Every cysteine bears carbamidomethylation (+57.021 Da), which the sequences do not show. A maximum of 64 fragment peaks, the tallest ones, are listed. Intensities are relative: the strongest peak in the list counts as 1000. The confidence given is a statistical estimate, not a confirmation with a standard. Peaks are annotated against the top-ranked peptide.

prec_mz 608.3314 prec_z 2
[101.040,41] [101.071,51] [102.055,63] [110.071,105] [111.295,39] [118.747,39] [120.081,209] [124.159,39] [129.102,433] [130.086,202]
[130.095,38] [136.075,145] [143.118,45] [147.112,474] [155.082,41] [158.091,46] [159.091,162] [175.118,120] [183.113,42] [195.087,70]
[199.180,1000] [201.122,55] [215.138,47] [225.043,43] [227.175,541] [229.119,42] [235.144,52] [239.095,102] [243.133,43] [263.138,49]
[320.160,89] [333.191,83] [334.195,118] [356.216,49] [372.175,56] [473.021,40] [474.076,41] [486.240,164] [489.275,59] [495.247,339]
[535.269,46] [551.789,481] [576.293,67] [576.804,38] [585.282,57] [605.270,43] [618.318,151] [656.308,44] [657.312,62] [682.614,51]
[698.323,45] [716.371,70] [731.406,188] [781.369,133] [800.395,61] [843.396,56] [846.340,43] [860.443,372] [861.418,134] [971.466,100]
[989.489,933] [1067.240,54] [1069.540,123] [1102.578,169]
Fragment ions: 102.055 [immonium E] | 129.102 [y1-H2O] | 130.086 [y1-NH3] | 147.112 [y1] | 199.180 [a2] | 215.138 [internal LE-CO] | 227.175 [b2] | 243.133 [internal LE] | 356.216 [b3] | 372.175 [internal LEE] | 486.240 [y8-H2O++] | 489.275 [y4] | 495.247 [y8++] | 551.789 [y9++] | 618.318 [y5] | 731.406 [y6] | 860.443 [y7] | 989.489 [y8] | 1069.540 [b9] | 1102.578 [y9]
Rank 1: LLEELERGEK - high
Elemental formula: C52H90N14O19; Monoisotopic mass: 1214.6507 Da; Error: -2.0 ppm; Matched intensity: 66%; Bond coverage: 7 of 9; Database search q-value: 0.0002; Organism: Marchantia polymorpha; Observed mass: 1214.648 Da; Stretches of unproven order: R7-E9

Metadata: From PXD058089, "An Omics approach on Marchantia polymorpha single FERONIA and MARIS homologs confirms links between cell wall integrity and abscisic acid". The material is from Marchantia polymorpha. The digest was prepared with trypsin. Recorded with HCD fragmentation (instrument: Q Exactive Plus).